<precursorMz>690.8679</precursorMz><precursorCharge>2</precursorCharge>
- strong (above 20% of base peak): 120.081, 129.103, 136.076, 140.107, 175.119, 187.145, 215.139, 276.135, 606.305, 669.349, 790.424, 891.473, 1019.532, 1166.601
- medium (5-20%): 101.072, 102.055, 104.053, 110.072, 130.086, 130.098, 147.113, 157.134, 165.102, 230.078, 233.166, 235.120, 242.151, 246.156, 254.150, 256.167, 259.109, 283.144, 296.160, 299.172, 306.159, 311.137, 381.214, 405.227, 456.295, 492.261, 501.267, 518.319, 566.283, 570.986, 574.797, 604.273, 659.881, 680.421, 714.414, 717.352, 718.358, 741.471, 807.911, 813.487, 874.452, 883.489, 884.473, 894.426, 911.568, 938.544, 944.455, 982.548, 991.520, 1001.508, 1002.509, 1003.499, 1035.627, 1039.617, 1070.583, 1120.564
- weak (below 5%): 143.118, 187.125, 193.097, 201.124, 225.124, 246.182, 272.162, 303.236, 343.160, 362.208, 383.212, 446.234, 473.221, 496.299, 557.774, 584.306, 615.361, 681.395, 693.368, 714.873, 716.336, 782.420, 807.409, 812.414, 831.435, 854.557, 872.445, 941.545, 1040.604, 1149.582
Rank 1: TLFQTK[+56.0262]NSVMR
Match confidence: fairly high, 90%
Modified residues: propionylation on K6 | Elemental formula: C60H101N17O18S | Calculated monoisotopic mass: 1379.7231 Da | Mass error: -1.4 ppm | Explained intensity: 48% | Cleavages seen: 9 of 10 | Precursor neutral mass: 1379.721 Da | Stretches of unproven order: T1-L2
Peak labels:
Imm-Q 101.072
Imm-M 104.053
Imm-F 120.081
y1 175.119
a2 187.145
b2 215.139
int FQ 276.135
int K[+56.0262]N 299.172
y2 306.159
b3 362.208
y3 405.227
y4 492.261
y8-H2O²⁺ 501.267
y9-H2O²⁺ 574.797
y5 606.305
y6 790.424
b7-NH3 872.445
y7-NH3 874.452
y7 891.473
y8-NH3 1002.509
y8 1019.532
y9-NH3 1149.582
y9 1166.601

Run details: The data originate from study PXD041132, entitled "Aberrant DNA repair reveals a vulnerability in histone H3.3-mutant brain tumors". The specimen is from Homo sapiens. Experimental condition: strain: U2OS; material: cells (histone gel bands from total extract). The digesting enzyme was trypsin. Precursors were fragmented using HCD; instrument: Q Exactive HF.